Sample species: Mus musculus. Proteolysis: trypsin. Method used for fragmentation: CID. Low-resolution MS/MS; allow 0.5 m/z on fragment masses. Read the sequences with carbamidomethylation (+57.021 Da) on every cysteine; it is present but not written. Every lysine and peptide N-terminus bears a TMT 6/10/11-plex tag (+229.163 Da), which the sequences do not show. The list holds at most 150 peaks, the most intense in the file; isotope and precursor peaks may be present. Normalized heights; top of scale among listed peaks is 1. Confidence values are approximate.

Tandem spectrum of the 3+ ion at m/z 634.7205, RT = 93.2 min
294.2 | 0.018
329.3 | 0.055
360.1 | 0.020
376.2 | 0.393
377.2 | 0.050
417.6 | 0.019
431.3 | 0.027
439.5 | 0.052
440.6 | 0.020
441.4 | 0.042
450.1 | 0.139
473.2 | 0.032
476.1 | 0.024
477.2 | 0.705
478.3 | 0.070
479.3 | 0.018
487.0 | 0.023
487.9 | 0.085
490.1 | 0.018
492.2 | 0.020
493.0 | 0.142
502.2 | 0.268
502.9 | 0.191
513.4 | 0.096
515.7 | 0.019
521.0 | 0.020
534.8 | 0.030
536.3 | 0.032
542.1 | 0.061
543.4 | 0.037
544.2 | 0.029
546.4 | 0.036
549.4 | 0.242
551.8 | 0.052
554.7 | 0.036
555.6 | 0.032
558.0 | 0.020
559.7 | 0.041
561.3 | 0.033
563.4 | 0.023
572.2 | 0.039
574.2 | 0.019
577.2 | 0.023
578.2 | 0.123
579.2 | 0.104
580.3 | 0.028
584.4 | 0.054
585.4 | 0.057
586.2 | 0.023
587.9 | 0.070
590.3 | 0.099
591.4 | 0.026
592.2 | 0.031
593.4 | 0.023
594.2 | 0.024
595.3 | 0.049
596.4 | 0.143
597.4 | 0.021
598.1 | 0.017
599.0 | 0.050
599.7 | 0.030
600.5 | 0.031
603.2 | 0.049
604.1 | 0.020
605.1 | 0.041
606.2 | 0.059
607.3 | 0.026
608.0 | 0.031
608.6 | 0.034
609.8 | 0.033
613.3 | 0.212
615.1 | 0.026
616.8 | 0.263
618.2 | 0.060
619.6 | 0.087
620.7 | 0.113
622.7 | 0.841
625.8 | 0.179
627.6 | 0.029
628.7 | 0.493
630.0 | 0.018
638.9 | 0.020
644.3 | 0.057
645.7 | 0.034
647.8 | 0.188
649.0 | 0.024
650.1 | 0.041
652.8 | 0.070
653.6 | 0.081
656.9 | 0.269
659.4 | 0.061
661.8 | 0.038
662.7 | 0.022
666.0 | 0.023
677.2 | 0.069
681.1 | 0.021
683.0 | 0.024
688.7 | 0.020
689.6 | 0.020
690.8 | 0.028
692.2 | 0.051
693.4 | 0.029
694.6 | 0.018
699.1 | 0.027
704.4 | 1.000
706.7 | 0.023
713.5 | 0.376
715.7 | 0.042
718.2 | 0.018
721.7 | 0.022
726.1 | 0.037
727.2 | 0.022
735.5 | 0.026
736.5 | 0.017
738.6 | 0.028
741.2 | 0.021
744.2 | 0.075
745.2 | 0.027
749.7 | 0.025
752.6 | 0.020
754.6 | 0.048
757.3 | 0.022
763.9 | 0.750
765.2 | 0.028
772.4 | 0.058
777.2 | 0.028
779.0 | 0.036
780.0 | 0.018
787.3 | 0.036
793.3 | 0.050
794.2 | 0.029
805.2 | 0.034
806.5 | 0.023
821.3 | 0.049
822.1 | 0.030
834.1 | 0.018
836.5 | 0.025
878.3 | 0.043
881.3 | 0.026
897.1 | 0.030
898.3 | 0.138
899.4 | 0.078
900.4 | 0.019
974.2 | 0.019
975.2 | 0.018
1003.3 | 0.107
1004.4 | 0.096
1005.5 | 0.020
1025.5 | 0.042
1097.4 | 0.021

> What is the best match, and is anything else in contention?
VPGLPQYLQSLTK
Confidence: 0.99

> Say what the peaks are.
mz,ion
376.2,y1
477.2,y2
590.3,y3
329.3,b1
596.4,b4
493.0,b7^2+
549.4,b8^2+
613.3,b9^2+
656.9,b10^2+
713.5,b11^2+
763.9,b12^2+
647.8,b10-H2O^2+
704.4,b11-H2O^2+
628.7,p-H2O^3+
377.2,y1 iso1
478.3,y2 iso1
591.4,y3 iso1
597.4,b4 iso1